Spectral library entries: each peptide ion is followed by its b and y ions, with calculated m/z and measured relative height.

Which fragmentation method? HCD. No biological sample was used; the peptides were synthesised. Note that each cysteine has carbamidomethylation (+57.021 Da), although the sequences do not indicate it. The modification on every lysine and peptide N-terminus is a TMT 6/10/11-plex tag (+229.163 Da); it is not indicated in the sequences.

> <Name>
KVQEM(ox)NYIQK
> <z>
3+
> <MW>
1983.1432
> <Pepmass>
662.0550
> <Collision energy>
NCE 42
M/Z               RelativeIntensity label
294.218           240               b1^2
343.752           200               b2^2
376.276           749               y1
407.781           519               b3^2
472.302           789               b4^2
504.334           999               y2
545.820           80                b5^2
587.428           230               b1
602.842           210               b6^2
617.418           480               y3
684.373           60                b7^2
686.497           100               b2
780.482           180               y4
814.555           100               b3
894.525           140               y5
943.598           110               b4
1608.882          20                b9

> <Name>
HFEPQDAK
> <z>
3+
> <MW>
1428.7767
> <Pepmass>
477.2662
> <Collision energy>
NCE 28
M/Z               RelativeIntensity label
224.160           10                y2^2
257.652           50                b2^2
322.174           240               b3^2
345.703           40                y4^2
367.229           290               b1
370.700           250               b4^2
376.276           220               y1
394.229           929               y5^2
434.729           90                b5^2
447.313           340               y2
492.243           110               b6^2
514.298           180               b2
562.340           639               y3
643.340           999               b3
690.398           130               y4
740.393           10                b4
787.451           100               y5
868.451           10                b5

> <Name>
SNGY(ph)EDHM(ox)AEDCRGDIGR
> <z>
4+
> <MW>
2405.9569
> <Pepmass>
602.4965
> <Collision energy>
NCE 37
M/Z               RelativeIntensity label
175.119           90                y1
232.140           40                y2
317.202           20                b1
345.224           240               y3
417.206           999               y7^2
431.245           20                b2
460.251           10                y4
474.719           40                y8^2
478.207           20                y12^3
488.267           70                b3
517.273           80                y5
539.241           30                y9^2
556.716           130               b7^2
574.759           200               y10^2
630.234           50                b8^2
648.277           40                y11^2
731.296           50                b4
787.787           40                b11^2
860.339           30                b5
975.366           150               b6

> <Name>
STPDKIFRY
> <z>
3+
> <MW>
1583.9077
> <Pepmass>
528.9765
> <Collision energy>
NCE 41
M/Z               RelativeIntensity label
182.081           120               y1
317.202           220               b1
338.182           60                y2
418.250           400               b2
478.300           340               y5^2
485.251           80                y3
494.297           999               b5^2
535.813           30                y6^2
550.839           370               b6^2
584.340           190               y7^2
598.335           70                y4
624.374           240               b7^2
630.330           709               b4
634.864           190               y8^2
955.593           20                y5
987.588           20                b5
1070.620          20                y6
1167.672          60                y7

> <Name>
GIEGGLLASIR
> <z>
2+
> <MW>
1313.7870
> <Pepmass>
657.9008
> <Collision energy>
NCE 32
M/Z               RelativeIntensity label
175.119           759               y1
287.192           270               b1
288.203           90                y2
375.235           110               y3
400.276           310               b2
446.272           100               y4
529.318           529               b3
559.356           80                y5
586.340           90                b4
643.361           330               b5
729.462           100               y7
756.445           999               b6
786.483           809               y8
869.529           569               b7
915.526           589               y9
940.567           599               b8
1027.599          599               b9
1028.610          400               y10
1140.683          240               b10